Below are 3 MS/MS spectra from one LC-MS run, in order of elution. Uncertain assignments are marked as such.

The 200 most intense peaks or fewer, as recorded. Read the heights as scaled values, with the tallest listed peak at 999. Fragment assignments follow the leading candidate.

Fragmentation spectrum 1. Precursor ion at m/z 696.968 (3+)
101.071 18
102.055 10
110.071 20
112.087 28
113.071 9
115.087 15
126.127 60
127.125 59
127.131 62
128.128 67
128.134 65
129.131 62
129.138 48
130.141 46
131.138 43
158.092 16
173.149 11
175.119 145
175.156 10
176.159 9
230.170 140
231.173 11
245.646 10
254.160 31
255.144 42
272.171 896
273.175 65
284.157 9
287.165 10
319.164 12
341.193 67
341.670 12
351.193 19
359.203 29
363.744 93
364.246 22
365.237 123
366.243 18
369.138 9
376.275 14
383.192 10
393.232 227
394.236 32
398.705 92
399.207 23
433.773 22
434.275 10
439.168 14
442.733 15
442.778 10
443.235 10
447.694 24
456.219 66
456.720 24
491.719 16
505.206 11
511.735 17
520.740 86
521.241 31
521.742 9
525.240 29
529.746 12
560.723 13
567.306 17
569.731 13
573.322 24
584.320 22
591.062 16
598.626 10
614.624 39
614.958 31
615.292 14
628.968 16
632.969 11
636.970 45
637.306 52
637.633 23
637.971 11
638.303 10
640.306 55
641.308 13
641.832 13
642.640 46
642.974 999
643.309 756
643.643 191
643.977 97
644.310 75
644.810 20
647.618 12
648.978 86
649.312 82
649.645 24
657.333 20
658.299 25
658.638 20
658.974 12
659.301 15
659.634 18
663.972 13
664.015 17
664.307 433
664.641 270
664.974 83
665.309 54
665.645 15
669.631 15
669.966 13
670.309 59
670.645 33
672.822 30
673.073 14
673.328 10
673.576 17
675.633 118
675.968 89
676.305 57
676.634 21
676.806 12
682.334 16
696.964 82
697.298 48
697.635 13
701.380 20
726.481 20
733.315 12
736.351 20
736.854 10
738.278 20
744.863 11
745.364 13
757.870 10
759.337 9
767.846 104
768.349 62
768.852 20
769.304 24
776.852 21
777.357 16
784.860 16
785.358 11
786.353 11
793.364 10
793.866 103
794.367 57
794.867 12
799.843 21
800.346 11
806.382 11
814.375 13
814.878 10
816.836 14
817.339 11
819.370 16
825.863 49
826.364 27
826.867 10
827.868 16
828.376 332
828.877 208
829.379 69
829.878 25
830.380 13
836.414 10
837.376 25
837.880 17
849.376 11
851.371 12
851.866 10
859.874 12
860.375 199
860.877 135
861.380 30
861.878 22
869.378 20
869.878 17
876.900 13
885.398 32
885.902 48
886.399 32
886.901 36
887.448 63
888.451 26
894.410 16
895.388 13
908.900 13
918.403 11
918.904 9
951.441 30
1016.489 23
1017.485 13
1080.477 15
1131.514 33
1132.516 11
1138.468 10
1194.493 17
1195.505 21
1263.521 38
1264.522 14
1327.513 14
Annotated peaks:
175.119: y1
272.171: y2
439.168: y3
738.278: y6
447.694: y7^2+
505.206: y8^2+
569.731: y9^2+
393.232: b1
836.414: b5
951.441: b6
1080.477: b7
1195.505: b8
825.863: b12^2+
158.092: y1-NH3
254.160: y2-H2O
255.144: y2-NH3
341.193: y3-H3PO4
456.219: y4-H3PO4
640.306: y6-H3PO4
398.705: y7-H3PO4^2+
520.740: y9-H3PO4^2+
560.723: y9-H2O^2+
799.843: y14-H3PO4^2+
573.322: b3-CH4SO
701.380: b4-CH4SO
887.448: b6-CH4SO
1016.489: b7-CH4SO
1131.514: b8-CH4SO
860.375: b13-H3PO4^2+
908.900: b14-H3PO4^2+
365.237: a1
664.307: precursor-H3PO4^3+
675.633: precursor-CH4SO^3+
696.964: precursor^3+
101.071: Q immonium
102.055: E immonium
112.087: R-NH3 immonium
230.170: intact tag
126.127: tag reporter
127.125: tag reporter
127.131: tag reporter
128.128: tag reporter
128.134: tag reporter
129.131: tag reporter
129.138: tag reporter
130.141: tag reporter
131.138: tag reporter
231.173: intact tag M+1
273.175: y2 M+1
366.243: a1 M+1
394.236: b1 M+1
399.207: y7-H3PO4^2+ M+1
521.241: y9-H3PO4^2+ M+1
521.742: y9-H3PO4^2+ M+2
641.308: y6-H3PO4 M+1
664.641: precursor-H3PO4^3+ M+1
664.974: precursor-H3PO4^3+ M+2
665.309: precursor-H3PO4^3+ M+3
675.968: precursor-CH4SO^3+ M+1
676.305: precursor-CH4SO^3+ M+2
676.634: precursor-CH4SO^3+ M+3
697.298: precursor^3+ M+1
697.635: precursor^3+ M+2
800.346: y14-H3PO4^2+ M+1
826.364: b12^2+ M+1
826.867: b12^2+ M+2
860.877: b13-H3PO4^2+ M+1
861.380: b13-H3PO4^2+ M+2
861.878: b13-H3PO4^2+ M+3
888.451: b6-CH4SO M+1
1017.485: b7-CH4SO M+1
1132.516: b8-CH4SO M+1
Best match: [TMT6plex]-YPM[Oxidation]QADEDRPSDS[Phospho]PR
P(correct): 0.99
Explained intensity: 48% | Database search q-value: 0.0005

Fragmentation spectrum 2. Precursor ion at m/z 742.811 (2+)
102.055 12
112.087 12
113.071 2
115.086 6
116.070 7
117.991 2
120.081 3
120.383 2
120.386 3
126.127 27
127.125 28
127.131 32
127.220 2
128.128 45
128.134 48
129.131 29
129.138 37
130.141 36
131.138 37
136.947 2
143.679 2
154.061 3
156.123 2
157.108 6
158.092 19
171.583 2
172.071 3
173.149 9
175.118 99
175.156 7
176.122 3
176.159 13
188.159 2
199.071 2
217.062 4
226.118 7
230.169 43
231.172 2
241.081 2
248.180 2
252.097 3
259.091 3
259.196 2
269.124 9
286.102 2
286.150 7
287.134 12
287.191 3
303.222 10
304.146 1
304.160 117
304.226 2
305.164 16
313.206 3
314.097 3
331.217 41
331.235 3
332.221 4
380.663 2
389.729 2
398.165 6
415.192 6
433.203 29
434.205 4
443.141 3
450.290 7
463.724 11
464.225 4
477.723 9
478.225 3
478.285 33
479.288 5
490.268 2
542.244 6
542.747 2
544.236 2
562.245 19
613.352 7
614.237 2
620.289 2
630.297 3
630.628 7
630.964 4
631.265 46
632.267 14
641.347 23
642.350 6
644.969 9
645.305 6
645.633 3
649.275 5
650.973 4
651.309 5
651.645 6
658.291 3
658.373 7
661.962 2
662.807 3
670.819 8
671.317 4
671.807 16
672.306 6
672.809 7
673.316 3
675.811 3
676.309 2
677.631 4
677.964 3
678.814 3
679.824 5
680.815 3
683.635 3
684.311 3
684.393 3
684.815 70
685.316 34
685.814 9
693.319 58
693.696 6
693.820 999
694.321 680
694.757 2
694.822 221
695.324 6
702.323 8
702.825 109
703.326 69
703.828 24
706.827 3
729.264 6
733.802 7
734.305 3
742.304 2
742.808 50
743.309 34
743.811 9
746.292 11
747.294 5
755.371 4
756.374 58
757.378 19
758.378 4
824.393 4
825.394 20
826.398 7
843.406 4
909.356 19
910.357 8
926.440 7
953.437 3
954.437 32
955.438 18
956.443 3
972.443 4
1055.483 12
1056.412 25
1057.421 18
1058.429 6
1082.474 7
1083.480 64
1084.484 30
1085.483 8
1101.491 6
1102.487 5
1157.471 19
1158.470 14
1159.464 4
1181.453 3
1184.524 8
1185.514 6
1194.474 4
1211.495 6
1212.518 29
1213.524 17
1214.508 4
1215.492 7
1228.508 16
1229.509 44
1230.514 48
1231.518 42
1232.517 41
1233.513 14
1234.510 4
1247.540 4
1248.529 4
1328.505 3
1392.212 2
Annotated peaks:
175.118: y1
304.160: y2
433.203: y3
562.245: y4
331.217: b1
478.285: b2
641.347: b3
756.374: b4
1181.453: b7
157.108: y1-H2O
158.092: y1-NH3
286.150: y2-H2O
287.134: y2-NH3
415.192: y3-H2O
544.236: y4-H2O
631.265: y5-H3PO4
746.292: y6-H3PO4
909.356: y7-H3PO4
825.394: b5-H3PO4
954.437: b6-H3PO4
1083.480: b7-H3PO4
1212.518: b8-H3PO4
303.222: a1
450.290: a2
613.352: a3
693.820: precursor-H3PO4^2+
733.802: precursor-H2O^2+
742.808: precursor^2+
241.081: internal-EE-H2O
259.091: internal-EE
102.055: E immonium
112.087: R-NH3 immonium
120.081: F immonium
230.169: intact tag
126.127: tag reporter
127.125: tag reporter
127.131: tag reporter
128.128: tag reporter
128.134: tag reporter
129.131: tag reporter
129.138: tag reporter
130.141: tag reporter
131.138: tag reporter
176.122: y1 M+1
231.172: intact tag M+1
304.226: a1 M+1
305.164: y2 M+1
332.221: b1 M+1
434.205: y3 M+1
479.288: b2 M+1
632.267: y5-H3PO4 M+1
642.350: b3 M+1
694.321: precursor-H3PO4^2+ M+1
694.822: precursor-H3PO4^2+ M+2
695.324: precursor-H3PO4^2+ M+3
734.305: precursor-H2O^2+ M+1
743.309: precursor^2+ M+1
743.811: precursor^2+ M+2
747.294: y6-H3PO4 M+1
757.378: b4 M+1
758.378: b4 M+2
826.398: b5-H3PO4 M+1
910.357: y7-H3PO4 M+1
955.438: b6-H3PO4 M+1
956.443: b6-H3PO4 M+2
1084.484: b7-H3PO4 M+1
1085.483: b7-H3PO4 M+2
1213.524: b8-H3PO4 M+1
Best match: [TMT6plex]-TFYDS[Phospho]EEER
P(correct): 0.99
Explained intensity: 75% | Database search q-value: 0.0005

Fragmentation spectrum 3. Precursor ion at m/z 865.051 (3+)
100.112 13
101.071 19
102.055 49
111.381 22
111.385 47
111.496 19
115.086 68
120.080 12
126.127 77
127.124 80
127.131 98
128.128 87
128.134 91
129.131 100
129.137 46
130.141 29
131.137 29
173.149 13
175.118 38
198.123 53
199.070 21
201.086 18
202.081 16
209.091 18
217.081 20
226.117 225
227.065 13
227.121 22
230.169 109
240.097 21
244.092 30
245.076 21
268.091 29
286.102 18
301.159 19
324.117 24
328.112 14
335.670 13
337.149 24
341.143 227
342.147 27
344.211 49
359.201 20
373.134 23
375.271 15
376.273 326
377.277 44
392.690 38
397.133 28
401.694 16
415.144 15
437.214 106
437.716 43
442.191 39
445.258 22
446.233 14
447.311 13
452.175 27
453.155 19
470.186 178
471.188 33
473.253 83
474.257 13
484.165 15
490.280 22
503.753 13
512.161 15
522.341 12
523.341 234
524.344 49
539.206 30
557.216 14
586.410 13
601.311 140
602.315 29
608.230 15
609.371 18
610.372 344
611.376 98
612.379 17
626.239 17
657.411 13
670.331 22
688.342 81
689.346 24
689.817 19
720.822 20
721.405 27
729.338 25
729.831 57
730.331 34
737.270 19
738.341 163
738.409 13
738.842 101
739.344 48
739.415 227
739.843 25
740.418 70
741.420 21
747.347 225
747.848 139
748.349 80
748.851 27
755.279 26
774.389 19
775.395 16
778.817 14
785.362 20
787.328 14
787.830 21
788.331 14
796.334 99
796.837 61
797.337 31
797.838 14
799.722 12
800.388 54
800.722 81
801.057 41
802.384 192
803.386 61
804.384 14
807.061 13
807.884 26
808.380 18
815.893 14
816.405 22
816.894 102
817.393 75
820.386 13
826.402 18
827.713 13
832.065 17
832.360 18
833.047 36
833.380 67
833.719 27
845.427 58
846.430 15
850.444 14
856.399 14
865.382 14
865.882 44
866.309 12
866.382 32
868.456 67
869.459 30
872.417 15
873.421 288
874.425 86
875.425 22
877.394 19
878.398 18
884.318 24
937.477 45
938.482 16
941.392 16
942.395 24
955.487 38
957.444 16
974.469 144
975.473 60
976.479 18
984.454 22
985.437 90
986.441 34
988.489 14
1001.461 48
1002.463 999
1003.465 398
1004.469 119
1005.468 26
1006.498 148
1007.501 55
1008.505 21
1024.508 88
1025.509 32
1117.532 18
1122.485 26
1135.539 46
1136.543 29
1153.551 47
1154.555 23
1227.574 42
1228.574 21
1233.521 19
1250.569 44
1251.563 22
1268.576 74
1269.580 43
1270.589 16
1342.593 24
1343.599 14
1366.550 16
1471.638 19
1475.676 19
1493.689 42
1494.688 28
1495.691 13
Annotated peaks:
376.273: y1
523.341: y2
610.372: y3
739.415: y4
868.456: y5
955.487: y6
1122.485: y7
1366.550: y9
796.334: y11^2+
344.211: b1
473.253: b2
601.311: b3
688.342: b4
802.384: b5
873.421: b6
1002.463: b7
1227.574: b9
1342.593: b10
1471.638: b11
721.405: y4-H2O
850.444: y5-H2O
937.477: y6-H2O
1024.508: y7-H3PO4
1153.551: y8-H3PO4
1233.521: y8-H2O
1268.576: y9-H3PO4
1493.689: y11-H3PO4
747.347: y11-H3PO4^2+
787.328: y11-H2O^2+
670.331: b4-H2O
785.362: b5-NH3
856.399: b6-NH3
984.454: b7-H2O
985.437: b7-NH3
445.258: a2
774.389: a5
845.427: a6
974.469: a7
198.123: internal-PQ-CO
199.070: internal-SE-H2O
201.086: internal-AE
202.081: internal-SN
217.081: internal-SE
226.117: internal-PQ
227.065: internal-DE-H2O
244.092: internal-QD
245.076: internal-DE
341.143: internal-PQD
373.134: internal-QDE
470.186: internal-EPQD
101.071: Q immonium
102.055: E immonium
120.080: F immonium
230.169: intact tag
126.127: tag reporter
127.124: tag reporter
127.131: tag reporter
128.128: tag reporter
128.134: tag reporter
129.131: tag reporter
129.137: tag reporter
130.141: tag reporter
131.137: tag reporter
227.121: internal-PQ M+1
342.147: internal-PQD M+1
377.277: y1 M+1
471.188: internal-EPQD M+1
474.257: b2 M+1
524.344: y2 M+1
602.315: b3 M+1
611.376: y3 M+1
612.379: y3 M+2
689.346: b4 M+1
740.418: y4 M+1
741.420: y4 M+2
747.848: y11-H3PO4^2+ M+1
748.349: y11-H3PO4^2+ M+2
748.851: y11-H3PO4^2+ M+3
775.395: a5 M+1
787.830: y11-H2O^2+ M+1
788.331: y11-H2O^2+ M+2
796.837: y11^2+ M+1
797.337: y11^2+ M+2
797.838: y11^2+ M+3
803.386: b5 M+1
804.384: b5 M+2
846.430: a6 M+1
869.459: y5 M+1
874.425: b6 M+1
875.425: b6 M+2
938.482: y6-H2O M+1
975.473: a7 M+1
976.479: a7 M+2
986.441: b7-NH3 M+1
1003.465: b7 M+1
1004.469: b7 M+2
1005.468: b7 M+3
1025.509: y7-H3PO4 M+1
1154.555: y8-H3PO4 M+1
1228.574: b9 M+1
1269.580: y9-H3PO4 M+1
1270.589: y9-H3PO4 M+2
1343.599: b10 M+1
1494.688: y11-H3PO4 M+1
1495.691: y11-H3PO4 M+2
Best match: [TMT6plex]-NEQSNAEPQDES[Phospho]SEESFK[TMT6plex]
P(correct): 0.65
Also possible: [TMT6plex]-NEQSNAEPQDESS[Phospho]EESFK[TMT6plex], 0.35
The site of the modification is ambiguous.

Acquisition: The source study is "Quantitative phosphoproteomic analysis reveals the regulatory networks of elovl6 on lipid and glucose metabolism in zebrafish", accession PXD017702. The biological source of the sample is Danio rerio. The study asks how loss of the fatty acid elongase elovl6 rewires lipid and glucose metabolism in zebrafish liver. Livers of wild-type and elovl6 knockout fish (three fish pooled per sample, three samples per genotype) were analysed by transcriptomics, TMT proteomics and TMT phosphoproteomics. These runs are high-pH fractions of one TMT-labelled, phosphopeptide-enriched pool holding both genotypes. Sample conditions: material: liver; extract: IMAC phosphopeptide enrichment; tmt mix: wild type and elovl6 knockout livers. The protease here was trypsin. Run on Q Exactive Plus, fragmented with HCD.